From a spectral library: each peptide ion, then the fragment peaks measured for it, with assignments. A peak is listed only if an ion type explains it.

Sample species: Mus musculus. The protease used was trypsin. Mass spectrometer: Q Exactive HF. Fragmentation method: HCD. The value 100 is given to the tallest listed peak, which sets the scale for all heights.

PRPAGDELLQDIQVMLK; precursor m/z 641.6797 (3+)
129.10/28 (y1-H2O+)
130.09/28 (y1-NH3+)
147.11/34 (y1+)
226.12/11 (int PAG)
244.09/24 (int AGD)
254.16/13 (b2+)
260.20/27 (y2+)
341.14/30 (int PAGD)
357.18/28 (int LQD)
362.17/7 (b7++)
391.24/11 (y3+)
490.30/13 (y4+)
594.30/48 (b6+)
618.36/11 (y5+)
723.34/100 (b7+)
731.45/13 (y6+)
808.43/30 (a8+)
836.43/72 (b8+)
846.46/24 (y7+)
949.50/14 (b9+)
957.50/25 (y8-NH3+)
974.52/32 (y8+)
Est. probability: 99%

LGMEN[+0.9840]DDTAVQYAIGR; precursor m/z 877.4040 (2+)
136.08/100 (immonium Y)
158.09/25 (y1-NH3+)
161.07/10 (int GM-CO)
171.11/32 (b2+)
175.12/77 (y1+)
189.07/22 (int GM)
189.09/10 (int DT-CO)
199.07/10 (int DT-H2O)
215.12/8 (y2-NH3+)
217.08/28 (int DT)
228.13/23 (int VQ)
232.14/63 (y2+)
245.08/10 (int EN[+0.9840])
261.09/12 (int ME)
318.11/9 (int GME)
345.22/25 (y3+)
416.26/63 (y4+)
579.32/52 (y5+)
707.38/77 (y6+)
806.45/61 (y7+)
978.54/58 (y9+)
1093.55/42 (y10+)
1208.59/43 (y11+)
1323.61/71 (y12+)
1434.65/9 (y13-H2O+)
1452.65/34 (y13+)
1640.70/9 (y15+)
Est. probability: 99%